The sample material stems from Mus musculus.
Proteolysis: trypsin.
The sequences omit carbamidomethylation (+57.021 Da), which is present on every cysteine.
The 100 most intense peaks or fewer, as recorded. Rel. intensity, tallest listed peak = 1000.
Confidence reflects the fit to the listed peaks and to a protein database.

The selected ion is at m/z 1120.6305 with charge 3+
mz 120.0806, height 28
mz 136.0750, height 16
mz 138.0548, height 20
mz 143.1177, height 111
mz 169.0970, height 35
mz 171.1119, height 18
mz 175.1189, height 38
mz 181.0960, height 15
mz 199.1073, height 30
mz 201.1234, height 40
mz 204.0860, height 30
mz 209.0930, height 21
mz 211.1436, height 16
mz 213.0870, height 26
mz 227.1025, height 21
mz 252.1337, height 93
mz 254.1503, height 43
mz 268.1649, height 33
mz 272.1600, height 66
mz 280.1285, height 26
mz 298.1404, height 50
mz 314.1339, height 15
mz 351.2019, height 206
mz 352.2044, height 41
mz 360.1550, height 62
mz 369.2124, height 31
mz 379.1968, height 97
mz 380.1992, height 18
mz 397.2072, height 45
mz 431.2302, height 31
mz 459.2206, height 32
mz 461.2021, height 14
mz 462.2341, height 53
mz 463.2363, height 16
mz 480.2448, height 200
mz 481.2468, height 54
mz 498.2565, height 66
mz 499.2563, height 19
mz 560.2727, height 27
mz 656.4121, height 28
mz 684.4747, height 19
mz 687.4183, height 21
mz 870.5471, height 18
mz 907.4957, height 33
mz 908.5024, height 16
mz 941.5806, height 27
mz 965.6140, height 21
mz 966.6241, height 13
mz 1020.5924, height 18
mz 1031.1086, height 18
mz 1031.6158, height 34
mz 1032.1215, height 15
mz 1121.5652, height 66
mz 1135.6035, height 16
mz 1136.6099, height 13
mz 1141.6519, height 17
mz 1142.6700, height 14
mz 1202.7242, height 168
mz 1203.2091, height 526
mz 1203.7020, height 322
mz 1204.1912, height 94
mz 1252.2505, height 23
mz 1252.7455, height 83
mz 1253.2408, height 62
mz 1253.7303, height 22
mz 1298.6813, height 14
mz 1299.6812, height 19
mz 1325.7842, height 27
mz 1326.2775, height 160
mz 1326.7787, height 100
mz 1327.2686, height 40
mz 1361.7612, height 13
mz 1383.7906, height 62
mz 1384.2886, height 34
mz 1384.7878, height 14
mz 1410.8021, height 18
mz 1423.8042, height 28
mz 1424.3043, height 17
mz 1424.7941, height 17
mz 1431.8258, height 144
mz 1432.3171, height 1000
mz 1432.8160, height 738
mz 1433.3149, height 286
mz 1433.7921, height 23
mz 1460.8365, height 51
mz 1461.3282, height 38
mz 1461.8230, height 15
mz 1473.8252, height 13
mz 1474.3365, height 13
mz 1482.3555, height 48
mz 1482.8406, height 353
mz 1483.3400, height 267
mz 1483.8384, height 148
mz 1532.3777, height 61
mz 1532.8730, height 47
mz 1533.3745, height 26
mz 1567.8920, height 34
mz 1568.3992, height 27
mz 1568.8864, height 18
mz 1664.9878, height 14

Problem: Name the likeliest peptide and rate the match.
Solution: EPAVTPDFVPFVQLRPLNVVAEAGEAVLLLR - 99%

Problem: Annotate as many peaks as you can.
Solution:
* 175.1189 = y1
* 684.4747 = y6
* 870.5471 = y8
* 941.5806 = y9
* 1141.6519 = y11
* 1031.1086 = y19++
* 1202.7242 = y22++
* 1252.2505 = y23++
* 1325.7842 = y24++
* 1431.8258 = y26++
* 1482.3555 = y27++
* 227.1025 = b2
* 298.1404 = b3
* 397.2072 = b4
* 498.2565 = b5
* 1299.6812 = b12
* 1473.8252 = y27-NH3++
* 209.0930 = b2-H2O
* 280.1285 = b3-H2O
* 379.1968 = b4-H2O
* 480.2448 = b5-H2O
* 199.1073 = a2
* 369.2124 = a4
* 254.1503 = internal AVT-H2O
* 268.1649 = internal PAV
* 272.1600 = internal AVT
* 314.1339 = internal TPD
* 360.1550 = internal PDF
* 461.2021 = internal TPDF
* 120.0806 = F immonium
* 380.1992 = b4-H2O iso1
* 481.2468 = b5-H2O iso1
* 499.2563 = b5 iso1
* 1031.6158 = y19++ iso1
* 1032.1215 = y19++ iso2
* 1474.3365 = y27-NH3++ iso1

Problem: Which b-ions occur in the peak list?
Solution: b2, b3, b4, b5 and b12.

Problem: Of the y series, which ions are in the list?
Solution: y1, y6, y8, y9, y11, y19, y22, y23, y24, y26 and y27.

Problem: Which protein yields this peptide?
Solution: Uncharacterized protein KIAA2013 (Kiaa2013, Q91X21), residues 115 to 145.